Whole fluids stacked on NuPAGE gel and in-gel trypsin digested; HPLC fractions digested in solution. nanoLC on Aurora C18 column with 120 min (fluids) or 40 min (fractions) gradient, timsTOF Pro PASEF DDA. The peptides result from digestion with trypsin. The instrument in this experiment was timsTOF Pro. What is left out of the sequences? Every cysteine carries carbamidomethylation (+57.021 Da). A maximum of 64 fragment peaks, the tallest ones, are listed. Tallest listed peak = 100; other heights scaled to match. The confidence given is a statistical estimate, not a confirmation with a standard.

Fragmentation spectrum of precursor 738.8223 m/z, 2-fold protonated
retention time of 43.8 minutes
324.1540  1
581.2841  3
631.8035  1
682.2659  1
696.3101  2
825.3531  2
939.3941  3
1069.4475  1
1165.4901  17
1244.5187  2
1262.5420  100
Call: DVPPENEDFMQR (confidence 99%)
Elemental formula: C62H93N17O23S | Precursor mass error: -3.4 ppm | Order not shown by the fragments: D1-V2, P4-E5, F9-R12
Identified fragments:
ion	m/z
PPE internal	324.1540
y4	581.2841
PPENED internal	682.2659
y5	696.3101
y6	825.3531
y7	939.3941
y9	1165.4901
y10	1262.5420